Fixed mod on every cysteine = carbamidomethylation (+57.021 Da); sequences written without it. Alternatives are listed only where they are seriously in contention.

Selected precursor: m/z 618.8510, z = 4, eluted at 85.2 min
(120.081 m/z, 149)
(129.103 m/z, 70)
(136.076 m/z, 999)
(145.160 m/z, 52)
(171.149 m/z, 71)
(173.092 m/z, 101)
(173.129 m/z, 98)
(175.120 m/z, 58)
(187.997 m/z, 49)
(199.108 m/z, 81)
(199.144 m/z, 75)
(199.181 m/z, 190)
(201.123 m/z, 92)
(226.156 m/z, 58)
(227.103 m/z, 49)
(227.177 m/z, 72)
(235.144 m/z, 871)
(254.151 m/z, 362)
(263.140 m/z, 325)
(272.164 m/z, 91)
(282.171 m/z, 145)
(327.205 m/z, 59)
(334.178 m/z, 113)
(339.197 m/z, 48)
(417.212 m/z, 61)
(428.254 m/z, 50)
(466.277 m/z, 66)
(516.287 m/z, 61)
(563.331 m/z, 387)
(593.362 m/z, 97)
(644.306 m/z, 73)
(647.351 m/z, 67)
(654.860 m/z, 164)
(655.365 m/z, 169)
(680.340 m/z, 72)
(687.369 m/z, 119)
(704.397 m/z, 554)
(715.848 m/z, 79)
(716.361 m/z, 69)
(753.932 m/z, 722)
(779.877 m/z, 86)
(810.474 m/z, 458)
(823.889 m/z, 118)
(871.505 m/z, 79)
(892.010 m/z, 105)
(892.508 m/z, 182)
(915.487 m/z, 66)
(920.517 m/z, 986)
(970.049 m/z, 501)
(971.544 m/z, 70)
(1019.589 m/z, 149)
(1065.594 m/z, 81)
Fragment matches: 120.08 [immonium F]; 136.08 [immonium Y]; 171.15 [int. VV-CO]; 173.09 [int. AT]; 173.13 [int. TV-CO]; 175.12 [y1]; 199.14 [int. VV]; 201.12 [int. TV]; 235.14 [a2]; 263.14 [b2]; 334.18 [b3]; 417.21 [b4-H2O]; 516.29 [b5-H2O]; 593.36 [y5]; 654.86 [y11++]; 655.37 [y11++ isotope]; 704.40 [b13++]; 753.93 [y13++]; 810.47 [y14++]; 892.01 [y15++]; 892.51 [y15++ isotope]; 920.52 [y16++]; 970.05 [y17++]; 1019.59 [y18++]; 1065.59 [b10]
Candidate: YVATVVGYLVVSRPFLDLAHPR (99%)
PTMs: none; Elemental formula: C117H182N30O29; Theoretical neutral mass: 2471.3689 Da; Mass error: +2.4 ppm; Matched intensity: 73%; Bond coverage: 13 of 21; Protein's organism: Mus musculus; Observed mass: 2471.375 Da

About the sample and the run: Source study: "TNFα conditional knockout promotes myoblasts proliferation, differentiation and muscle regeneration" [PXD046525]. The material is from Mus musculus. Enzymatic digestion was performed using trypsin. Setup: Orbitrap Exploris 480, HCD.